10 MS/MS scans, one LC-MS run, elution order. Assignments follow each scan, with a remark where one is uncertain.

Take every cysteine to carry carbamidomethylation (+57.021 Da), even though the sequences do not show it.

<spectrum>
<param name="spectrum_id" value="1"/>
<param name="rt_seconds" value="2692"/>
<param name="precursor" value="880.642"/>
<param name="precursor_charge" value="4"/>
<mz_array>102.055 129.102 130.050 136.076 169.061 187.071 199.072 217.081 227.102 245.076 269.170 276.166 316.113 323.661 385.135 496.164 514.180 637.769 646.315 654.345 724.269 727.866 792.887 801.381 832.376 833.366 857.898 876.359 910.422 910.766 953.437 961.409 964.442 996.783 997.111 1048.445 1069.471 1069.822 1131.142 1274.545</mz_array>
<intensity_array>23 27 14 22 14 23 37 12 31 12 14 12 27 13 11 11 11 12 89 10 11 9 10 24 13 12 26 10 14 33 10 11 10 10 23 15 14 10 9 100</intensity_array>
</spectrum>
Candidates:
* EGESEMEGGSEREGKPEIEGKPESEGEPGSETR (prob. 90%)
Calculated mass: 3518.5227 Da; Organism: Homo sapiens
Marked peaks:
ion	m/z
a1	102.055
b2-H2O	169.061
b2	187.071
int ES-H2O	199.072
int ES	217.081
int PE	227.102
y2	276.166
b3	316.113
y6^2	323.661
b4-H2O	385.135
b5-H2O	514.180
y12^2	637.769
y6	646.315
int PEIEGK	654.345
b14-NH3^2	724.269
y8	832.376
y9	961.409
y18^2	964.442
y28^3	996.783
y28^3 isotope	997.111
y10	1048.445
y12	1274.545

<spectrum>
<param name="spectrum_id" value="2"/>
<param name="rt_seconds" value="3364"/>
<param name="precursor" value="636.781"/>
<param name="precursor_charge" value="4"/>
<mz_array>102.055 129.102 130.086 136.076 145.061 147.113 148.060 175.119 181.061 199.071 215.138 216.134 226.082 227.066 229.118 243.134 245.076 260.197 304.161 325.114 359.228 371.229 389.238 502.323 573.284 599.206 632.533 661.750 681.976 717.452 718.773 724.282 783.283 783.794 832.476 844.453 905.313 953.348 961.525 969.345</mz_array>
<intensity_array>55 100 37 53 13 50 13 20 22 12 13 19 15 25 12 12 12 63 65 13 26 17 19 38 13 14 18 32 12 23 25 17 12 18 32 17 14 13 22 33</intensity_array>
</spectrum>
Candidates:
* QN[Deamidated]GSNDSDRYSDNEEDSKIELK (prob. 80%)
Marked peaks:
ion	m/z
E immonium	102.055
y1-H2O	129.102
y1-NH3	130.086
Y immonium	136.076
int GS	145.061
y1	147.113
int IE-CO	215.138
int SK	216.134
b2-H2O	226.082
b2-NH3	227.066
int IE	243.134
int ED	245.076
y2	260.197
y6^2	359.228
y3-H2O	371.229
y3	389.238
y4	502.323
b6-H2O	599.206
b12-H2O^2	661.750
y6	717.452
b13-H2O^2	718.773
b14-H2O^2	783.283
y7	832.476
y8	961.525

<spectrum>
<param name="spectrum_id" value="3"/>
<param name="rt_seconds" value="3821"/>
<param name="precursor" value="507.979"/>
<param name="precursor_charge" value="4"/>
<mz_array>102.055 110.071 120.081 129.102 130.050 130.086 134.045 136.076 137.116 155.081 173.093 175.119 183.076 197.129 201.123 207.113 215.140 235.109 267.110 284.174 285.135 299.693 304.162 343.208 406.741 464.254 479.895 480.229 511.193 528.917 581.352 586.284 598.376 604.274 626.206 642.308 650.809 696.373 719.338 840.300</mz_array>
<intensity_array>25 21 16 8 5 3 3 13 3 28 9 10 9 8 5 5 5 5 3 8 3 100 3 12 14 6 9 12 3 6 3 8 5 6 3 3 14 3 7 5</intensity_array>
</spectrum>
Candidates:
* EAEN[Deamidated]FHEEDDVDVRPAR (prob. 90%)
* EAENFHEEDDVDVRPAR isolated at M+1 (prob. 5%)
The 1 Da shift has two readings: isotope or deamidation.
Calculated mass: 2027.8821 Da; Organism: Homo sapiens
Marked peaks, assuming the first:
ion	m/z
a1	102.055
H immonium	110.071
F immonium	120.081
a2	173.093
y1	175.119
b2-H2O	183.076
int HE	267.110
int FH	285.135
y5^2	299.693
y3	343.208
y7^2	406.741
y8^2	464.254
y12^3	479.895
y12^3 isotope	480.229
y13^3	528.917
y5-NH3	581.352
y10^2	586.284
y5	598.376
y11^2	650.809
y6-NH3	696.373
y12^2	719.338

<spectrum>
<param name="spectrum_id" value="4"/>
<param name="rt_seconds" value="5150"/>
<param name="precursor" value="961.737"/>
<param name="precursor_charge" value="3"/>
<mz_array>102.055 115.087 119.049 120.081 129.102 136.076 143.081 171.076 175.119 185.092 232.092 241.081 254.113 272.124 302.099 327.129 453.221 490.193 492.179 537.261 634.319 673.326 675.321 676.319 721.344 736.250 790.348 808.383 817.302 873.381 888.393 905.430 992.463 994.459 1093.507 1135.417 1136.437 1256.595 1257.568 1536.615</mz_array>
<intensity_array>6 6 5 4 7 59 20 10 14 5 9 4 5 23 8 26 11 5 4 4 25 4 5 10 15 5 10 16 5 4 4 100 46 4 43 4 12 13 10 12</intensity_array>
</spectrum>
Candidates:
* SGSMEEDVDTSPGGDYYTSPSSPTSSSR (prob. 90%)
Calculated mass: 2882.1672 Da; Organism: Homo sapiens
Marked peaks:
ion	m/z
E immonium	102.055
Y immonium	136.076
y1	175.119
int SP	185.092
b3	232.092
int SPS-H2O	254.113
int SPS	272.124
int PGGD	327.129
y9^2	453.221
int PGGDY	490.193
b5	492.179
y5	537.261
y6	634.319
y7	721.344
b7	736.250
y8	808.383
b8-H2O	817.302
y17^2	873.381
y9-NH3	888.393
y9	905.430
y10	992.463
y11	1093.507
y12	1256.595

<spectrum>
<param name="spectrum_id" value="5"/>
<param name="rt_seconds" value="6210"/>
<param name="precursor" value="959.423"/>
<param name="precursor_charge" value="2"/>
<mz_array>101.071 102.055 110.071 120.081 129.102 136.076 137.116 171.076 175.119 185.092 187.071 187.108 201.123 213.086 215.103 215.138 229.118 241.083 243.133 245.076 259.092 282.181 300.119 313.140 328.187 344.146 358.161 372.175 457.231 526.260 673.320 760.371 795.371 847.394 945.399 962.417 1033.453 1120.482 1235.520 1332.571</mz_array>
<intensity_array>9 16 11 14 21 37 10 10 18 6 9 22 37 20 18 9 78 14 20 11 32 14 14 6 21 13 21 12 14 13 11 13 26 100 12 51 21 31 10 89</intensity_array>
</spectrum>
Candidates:
* LDVEEPDSAN[Deamidated]SSFYSTR (prob. 99%)
Calculated mass: 1916.8276 Da; Organism: Homo sapiens
Marked peaks:
ion	m/z
E immonium	102.055
F immonium	120.081
Y immonium	136.076
y1	175.119
int PD-CO	185.092
int AN[Deamidated]	187.071
int DV-CO	187.108
a2	201.123
int PD	213.086
int DV	215.103
b2	229.118
int EE-H2O	241.083
int EE	259.092
int PDS	300.119
b3	328.187
int DVE	344.146
int VEE	358.161
b4	457.231
y4	526.260
y5	673.320
y6	760.371
y7	847.394
y8-NH3	945.399
y8	962.417
y9	1033.453
y10	1120.482
y11	1235.520
y12	1332.571

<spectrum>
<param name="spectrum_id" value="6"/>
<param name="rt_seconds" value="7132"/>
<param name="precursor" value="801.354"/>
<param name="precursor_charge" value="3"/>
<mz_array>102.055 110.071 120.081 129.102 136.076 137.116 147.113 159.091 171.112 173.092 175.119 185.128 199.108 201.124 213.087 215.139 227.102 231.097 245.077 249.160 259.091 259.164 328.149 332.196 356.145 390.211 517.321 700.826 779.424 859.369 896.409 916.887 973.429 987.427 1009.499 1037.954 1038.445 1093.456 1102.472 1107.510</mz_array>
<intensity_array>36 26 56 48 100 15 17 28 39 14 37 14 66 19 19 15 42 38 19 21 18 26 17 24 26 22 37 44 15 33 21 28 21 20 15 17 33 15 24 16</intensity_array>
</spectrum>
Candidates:
* TPEELDDSDFETEDFDVRSR (prob. 90%)
Calculated mass: 2401.0194 Da; Organism: Homo sapiens
Marked peaks:
ion	m/z
E immonium	102.055
F immonium	120.081
a2	171.112
y1	175.119
b2	199.108
int ET-H2O	213.087
int PE	227.102
int ET	231.097
int ED	245.077
int EE	259.091
y4^2	259.164
b3	328.149
int PEE	356.145
y6^2	390.211
y4	517.321
y11^2	700.826
y6	779.424
y14^2	859.369
y15^2	916.887
y16^2	973.429
y17^2	1037.954
y18-H2O^2	1093.456
y18^2	1102.472
y9-NH3	1107.510

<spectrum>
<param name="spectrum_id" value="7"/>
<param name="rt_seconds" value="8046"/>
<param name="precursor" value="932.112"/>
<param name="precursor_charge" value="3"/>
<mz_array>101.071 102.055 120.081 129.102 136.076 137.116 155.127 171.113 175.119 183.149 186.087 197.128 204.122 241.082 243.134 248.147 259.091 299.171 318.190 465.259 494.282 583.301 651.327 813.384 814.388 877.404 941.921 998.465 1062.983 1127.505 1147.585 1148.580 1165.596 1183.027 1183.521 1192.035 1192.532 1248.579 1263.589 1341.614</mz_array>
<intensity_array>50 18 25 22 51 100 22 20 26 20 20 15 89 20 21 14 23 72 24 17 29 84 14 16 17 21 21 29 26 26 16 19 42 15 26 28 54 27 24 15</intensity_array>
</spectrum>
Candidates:
* LGQLEEELEEEQSN[Deamidated]SELLNDRYR (prob. 98%)
Calculated mass: 2793.2941 Da; Organism: Homo sapiens
Marked peaks:
ion	m/z
Q immonium	101.071
E immonium	102.055
Y immonium	136.076
b2	171.113
y1	175.119
int GQ	186.087
int EE-H2O	241.082
int LE	243.134
int EE	259.091
b3	299.171
y3	494.282
y9^2	583.301
y14^2	877.404
y15^2	941.921
y16^2	998.465
y17^2	1062.983
y18^2	1127.505
y9-H2O	1147.585
y9-H2O isotope	1148.580
y9	1165.596
y19-H2O^2	1183.027
y19-NH3^2	1183.521
y19^2	1192.035
y19^2 isotope	1192.532
y20^2	1248.579
y10-NH3	1263.589

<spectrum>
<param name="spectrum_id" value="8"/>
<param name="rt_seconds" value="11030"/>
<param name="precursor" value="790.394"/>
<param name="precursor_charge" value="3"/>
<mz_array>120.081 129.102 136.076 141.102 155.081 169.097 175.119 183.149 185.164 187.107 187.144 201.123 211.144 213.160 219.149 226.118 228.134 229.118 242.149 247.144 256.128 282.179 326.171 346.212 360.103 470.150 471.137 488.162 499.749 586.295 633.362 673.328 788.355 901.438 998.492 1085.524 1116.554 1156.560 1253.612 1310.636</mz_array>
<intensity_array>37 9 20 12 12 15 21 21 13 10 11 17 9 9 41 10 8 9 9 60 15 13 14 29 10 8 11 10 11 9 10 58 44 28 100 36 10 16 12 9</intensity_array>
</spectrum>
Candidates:
* FVVIQN[Deamidated]EDLGPASPLDSTFYR (prob. 60%)
* FVVIQ[Deamidated]NEDLGPASPLDSTFYR (prob. 35%)
Localization is not certain.
Organism: Homo sapiens
Marked peaks, assuming the first:
ion	m/z
F immonium	120.081
Y immonium	136.076
int PA-CO	141.102
int GP	155.081
int PA	169.097
y1	175.119
int PL-CO	183.149
int VI-CO	185.164
int DL-CO	201.123
int PL	211.144
int VI	213.160
a2	219.149
int GPA	226.118
int DL	229.118
int IQ	242.149
b2	247.144
int PAS	256.128
int PLD	326.171
b3	346.212
int N[Deamidated]ED	360.103
int QN[Deamidated]ED	488.162
y8^2	499.749
y4	586.295
y5	673.328
y6	788.355
y7	901.438
y8	998.492
y9	1085.524
b10	1116.554
y10	1156.560
y11	1253.612
y12	1310.636

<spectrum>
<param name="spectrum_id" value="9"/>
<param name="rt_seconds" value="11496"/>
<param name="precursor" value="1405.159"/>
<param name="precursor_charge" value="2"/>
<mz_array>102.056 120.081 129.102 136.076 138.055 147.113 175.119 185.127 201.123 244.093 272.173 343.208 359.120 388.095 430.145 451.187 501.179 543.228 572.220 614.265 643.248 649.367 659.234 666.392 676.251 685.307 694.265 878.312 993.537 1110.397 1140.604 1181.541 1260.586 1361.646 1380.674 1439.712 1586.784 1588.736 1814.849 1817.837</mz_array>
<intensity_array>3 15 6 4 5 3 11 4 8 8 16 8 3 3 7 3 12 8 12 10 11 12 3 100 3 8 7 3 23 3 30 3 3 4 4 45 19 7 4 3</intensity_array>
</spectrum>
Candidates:
* TSFDQDSDVDIFPSDFPTEPPSLPR (prob. 90%)
Calculated mass: 2808.2766 Da; Organism: Homo sapiens
Marked peaks:
ion	m/z
E immonium	102.056
F immonium	120.081
y1	175.119
int SL	201.123
int DQ	244.093
y2	272.173
int DQD	359.120
b4	451.187
y6-NH3	649.367
y6	666.392
b6-H2O	676.251
b6	694.265
b8-H2O	878.312
y9	993.537
y10	1140.604
y13	1439.712
y14	1586.784

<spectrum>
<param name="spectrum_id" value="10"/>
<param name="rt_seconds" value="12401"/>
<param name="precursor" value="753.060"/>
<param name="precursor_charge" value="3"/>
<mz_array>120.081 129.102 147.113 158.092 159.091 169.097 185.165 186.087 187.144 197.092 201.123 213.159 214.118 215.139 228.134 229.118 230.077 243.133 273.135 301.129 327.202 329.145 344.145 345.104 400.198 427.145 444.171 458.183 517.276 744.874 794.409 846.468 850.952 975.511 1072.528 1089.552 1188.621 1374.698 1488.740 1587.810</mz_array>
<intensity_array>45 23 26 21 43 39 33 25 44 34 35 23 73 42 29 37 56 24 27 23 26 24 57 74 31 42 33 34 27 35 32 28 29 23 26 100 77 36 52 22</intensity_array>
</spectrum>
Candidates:
* VNDDIIVNWVN[Deamidated]ETLREAKK (prob. 25%)
* VNDDIIVN[Deamidated]WVNETLREAKK (prob. 25%)
* VNDDIIVNWVNETLREAKK isolated at M+1 (prob. 10%)
Marked peaks, assuming the first:
ion	m/z
y1-H2O	129.102
y1	147.113
W immonium	159.091
b2-NH3	197.092
b2	214.118
b3	329.145
b4-NH3	427.145
b4	444.171

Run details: Material from Homo sapiens was analysed. Experimental condition: material: breast tumour tissue (FFPE) spiked with super-SILAC mix. Enzyme used for proteolysis: trypsin. Fragmentation used: HCD.